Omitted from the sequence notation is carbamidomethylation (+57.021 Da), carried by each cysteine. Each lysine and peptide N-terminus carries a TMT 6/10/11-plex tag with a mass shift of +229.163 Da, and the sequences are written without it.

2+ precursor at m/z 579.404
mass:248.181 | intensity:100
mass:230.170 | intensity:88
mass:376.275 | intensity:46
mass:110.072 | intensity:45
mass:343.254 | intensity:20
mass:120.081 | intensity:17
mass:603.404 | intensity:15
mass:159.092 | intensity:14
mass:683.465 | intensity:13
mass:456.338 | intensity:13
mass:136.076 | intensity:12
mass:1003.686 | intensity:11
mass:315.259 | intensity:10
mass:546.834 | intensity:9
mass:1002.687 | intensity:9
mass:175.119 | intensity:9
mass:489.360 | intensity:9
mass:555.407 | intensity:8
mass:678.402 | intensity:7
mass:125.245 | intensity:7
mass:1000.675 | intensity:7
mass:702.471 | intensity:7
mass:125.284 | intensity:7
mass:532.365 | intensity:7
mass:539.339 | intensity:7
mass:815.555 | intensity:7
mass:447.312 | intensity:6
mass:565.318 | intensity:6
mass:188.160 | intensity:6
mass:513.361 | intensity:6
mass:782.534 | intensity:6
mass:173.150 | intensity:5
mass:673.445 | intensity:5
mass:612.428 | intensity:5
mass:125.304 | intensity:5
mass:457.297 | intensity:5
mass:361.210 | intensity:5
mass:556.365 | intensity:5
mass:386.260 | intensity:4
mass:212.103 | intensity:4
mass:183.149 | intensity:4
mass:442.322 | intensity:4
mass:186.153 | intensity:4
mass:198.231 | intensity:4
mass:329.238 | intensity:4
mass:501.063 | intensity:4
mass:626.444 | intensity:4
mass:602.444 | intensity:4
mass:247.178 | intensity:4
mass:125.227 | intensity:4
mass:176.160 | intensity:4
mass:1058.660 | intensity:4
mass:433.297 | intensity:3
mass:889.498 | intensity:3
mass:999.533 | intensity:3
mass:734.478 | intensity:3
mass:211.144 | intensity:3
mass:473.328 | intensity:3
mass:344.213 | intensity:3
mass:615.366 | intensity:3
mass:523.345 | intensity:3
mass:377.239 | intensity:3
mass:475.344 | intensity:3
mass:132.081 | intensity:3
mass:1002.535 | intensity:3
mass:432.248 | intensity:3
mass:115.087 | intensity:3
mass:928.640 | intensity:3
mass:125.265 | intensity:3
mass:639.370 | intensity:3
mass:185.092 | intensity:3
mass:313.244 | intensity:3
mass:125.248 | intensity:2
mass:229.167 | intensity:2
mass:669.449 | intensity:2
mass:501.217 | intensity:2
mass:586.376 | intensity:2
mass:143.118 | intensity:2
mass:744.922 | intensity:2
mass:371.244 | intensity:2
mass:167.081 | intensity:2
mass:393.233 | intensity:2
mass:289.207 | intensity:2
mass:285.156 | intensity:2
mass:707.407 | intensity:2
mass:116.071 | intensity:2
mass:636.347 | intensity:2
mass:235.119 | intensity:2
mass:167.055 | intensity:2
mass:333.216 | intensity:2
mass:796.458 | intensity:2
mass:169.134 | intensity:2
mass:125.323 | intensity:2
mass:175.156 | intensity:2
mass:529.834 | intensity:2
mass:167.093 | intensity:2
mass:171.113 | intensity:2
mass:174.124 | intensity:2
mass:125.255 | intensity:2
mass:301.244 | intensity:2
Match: LLVAGVK - almost certain, 99%
From protein: Mevalonate kinase (MVK, A0A8C4ZFW2) | Residues: 245-251 | Organism: Gadus morhua | Observed mass: 1156.793 Da
Fragment matches: y(1) (376.275), y(2) (475.344), y(3) (532.365), y(4) (603.404), y(5) (702.471), y(6) (815.555), b(1) (343.254), b(2) (456.338), b(3) (555.407), b(4) (626.444), b(5) (683.465), b(6) (782.534), y(4)-NH3 (586.376), a(1) (315.259), tag ion (230.170)

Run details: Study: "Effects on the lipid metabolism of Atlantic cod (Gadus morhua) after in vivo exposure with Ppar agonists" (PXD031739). Source species: Gadus morhua. Liver lysed in urea, trypsin digested, TMT 10-plex labelled, high-pH reversed-phase fractionated into 8 fractions, 2-hour nano-LC gradient, Q Exactive HF. Sample conditions: material: liver. The digesting enzyme was trypsin. MS/MS fragmentation: HCD.